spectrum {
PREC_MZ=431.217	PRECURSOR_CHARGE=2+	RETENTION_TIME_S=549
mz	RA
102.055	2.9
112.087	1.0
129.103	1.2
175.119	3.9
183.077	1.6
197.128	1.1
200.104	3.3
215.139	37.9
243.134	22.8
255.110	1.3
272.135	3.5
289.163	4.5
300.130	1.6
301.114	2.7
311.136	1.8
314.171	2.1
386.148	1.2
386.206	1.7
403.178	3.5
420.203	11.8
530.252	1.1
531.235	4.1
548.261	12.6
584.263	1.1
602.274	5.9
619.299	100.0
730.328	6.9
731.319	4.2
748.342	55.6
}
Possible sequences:
1. IEAQMNR (toss-up)
2. LEAQMNR (toss-up)
Leucine and isoleucine cannot be told apart here.
Ions assigned (top candidate): 175.119 = y1, 289.163 = y2, 420.203 = y3, 548.261 = y4, 619.299 = y5, 748.342 = y6, 243.134 = b2, 314.171 = b3, 272.135 = y2-NH3, 403.178 = y3-NH3, 530.252 = y4-H2O, 531.235 = y4-NH3, 602.274 = y5-NH3, 730.328 = y6-H2O, 731.319 = y6-NH3, 215.139 = a2, 200.104 = int(AQ), 102.055 = imm(E), 112.087 = imm(R-NH3)

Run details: The study's record names Nitratidesulfovibrio vulgaris str. Hildenborough and Methanococcus maripaludis S2. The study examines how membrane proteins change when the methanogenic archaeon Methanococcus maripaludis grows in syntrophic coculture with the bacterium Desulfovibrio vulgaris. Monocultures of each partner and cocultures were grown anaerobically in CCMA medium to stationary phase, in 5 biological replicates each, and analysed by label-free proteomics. Conditions of this sample: treatment: monoculture; material: whole cells; medium: CCMA medium, anaerobic, 37 °C; time: stationary phase. Enzymatic digestion was performed using trypsin. Which instrument and fragmentation? Orbitrap Exploris 480 and HCD.